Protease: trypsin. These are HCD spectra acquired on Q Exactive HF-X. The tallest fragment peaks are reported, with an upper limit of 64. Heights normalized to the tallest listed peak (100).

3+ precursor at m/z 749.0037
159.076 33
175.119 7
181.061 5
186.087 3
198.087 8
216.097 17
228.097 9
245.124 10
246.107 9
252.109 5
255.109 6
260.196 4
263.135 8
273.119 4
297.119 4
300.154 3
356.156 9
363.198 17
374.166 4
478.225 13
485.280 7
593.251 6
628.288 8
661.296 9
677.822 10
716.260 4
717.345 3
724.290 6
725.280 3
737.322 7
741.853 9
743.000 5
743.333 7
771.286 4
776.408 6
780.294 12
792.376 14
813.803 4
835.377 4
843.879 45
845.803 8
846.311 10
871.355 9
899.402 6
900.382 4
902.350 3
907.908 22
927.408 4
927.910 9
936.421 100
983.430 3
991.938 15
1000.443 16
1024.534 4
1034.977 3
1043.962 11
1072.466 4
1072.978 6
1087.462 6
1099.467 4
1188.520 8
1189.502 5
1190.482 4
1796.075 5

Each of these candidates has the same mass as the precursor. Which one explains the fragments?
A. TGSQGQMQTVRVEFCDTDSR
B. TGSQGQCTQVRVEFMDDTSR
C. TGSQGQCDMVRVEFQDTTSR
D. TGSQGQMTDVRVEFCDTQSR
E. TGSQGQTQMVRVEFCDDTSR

B, namely TGSQGQCTQVRVEFMDDTSR.

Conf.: almost certain, 99%
Assigned peaks: 936.42 -> y16 2+, 843.88 -> y14 2+, 159.08 -> b2, 907.91 -> y15 2+, 363.20 -> y3, 216.10 -> int SQ, 1000.44 -> y17 2+, 991.94 -> y17-NH3 2+, 792.38 -> y13 2+, 478.23 -> y4, 1043.96 -> y18 2+, 245.12 -> y2-NH3, 677.82 -> y11 2+, 871.36 -> y7, 927.91 -> y16-NH3 2+, 741.85 -> y12 2+, 246.11 -> b3, 228.10 -> b3-H2O, 356.16 -> b4-H2O, 628.29 -> y10 2+, 198.09 -> int SQ-H2O, 175.12 -> y1, 743.33 -> precursor-NH3 3+, 485.28 -> int TQVR, 593.25 -> y5, 255.11 -> int GSQ-H2O, 899.40 -> y15-NH3 2+, 724.29 -> y6, 743.00 -> precursor-H2O 3+, 374.17 -> b4, 1072.47 -> y19 2+, 273.12 -> int GSQ, 1099.47 -> y9, 927.41 -> y16-H2O 2+, 983.43 -> b18-H2O 2+, 186.09 -> int QG